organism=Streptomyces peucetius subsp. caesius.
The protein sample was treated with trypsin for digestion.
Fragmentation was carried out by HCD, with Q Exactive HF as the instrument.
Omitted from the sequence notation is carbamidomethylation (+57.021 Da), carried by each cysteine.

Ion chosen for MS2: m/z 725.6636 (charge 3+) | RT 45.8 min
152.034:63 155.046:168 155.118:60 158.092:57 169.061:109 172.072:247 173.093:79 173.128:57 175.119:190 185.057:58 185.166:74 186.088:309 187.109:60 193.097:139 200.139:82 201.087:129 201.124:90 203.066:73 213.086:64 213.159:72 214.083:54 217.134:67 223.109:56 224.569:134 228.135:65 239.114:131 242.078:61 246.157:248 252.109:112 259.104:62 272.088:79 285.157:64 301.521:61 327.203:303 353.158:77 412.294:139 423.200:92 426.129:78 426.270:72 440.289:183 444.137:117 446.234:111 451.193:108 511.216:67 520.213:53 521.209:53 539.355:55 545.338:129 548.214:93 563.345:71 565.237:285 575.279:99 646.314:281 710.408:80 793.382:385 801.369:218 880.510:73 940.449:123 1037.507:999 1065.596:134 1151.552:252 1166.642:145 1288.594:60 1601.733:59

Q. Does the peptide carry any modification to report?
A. Nope.

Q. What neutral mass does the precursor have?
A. A neutral mass of 2173.969 Da follows from (m/z − 1.00728) × 3.

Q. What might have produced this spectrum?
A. GNSDSLPDTHNPFFAEAEAR - confident

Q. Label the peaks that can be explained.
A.
  175.119 y1
  246.157 y2
  446.234 y4
  575.279 y5
  646.314 y6
  793.382 y7
  940.449 y8
  1037.507 y9
  1151.552 y10
  1288.594 y11
  1601.733 y14
  801.369 y14 2+
  172.072 b2
  259.104 b3
  158.092 y1-NH3
  155.046 b2-NH3
  242.078 b3-NH3
  444.137 b5-NH3
  173.093 int AE-CO
  173.128 int SL-CO
  185.057 int SD-H2O
  201.087 int AE
  201.124 int SL
  203.066 int SD
  213.086 int PD
  239.114 int TH
  252.109 int HN
  353.158 int THN
  451.193 int PDTH
  565.237 int PDTHN

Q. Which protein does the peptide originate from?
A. Acetyl-CoA C-acetyltransferase (OGH68_14165, A0ABY6I6G3), residues 126 to 145.

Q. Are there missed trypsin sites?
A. The peptide contains none.

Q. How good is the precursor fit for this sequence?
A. The calculated m/z comes out at 725.6628, for an error of +1.1 ppm.

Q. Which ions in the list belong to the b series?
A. b2 and b3.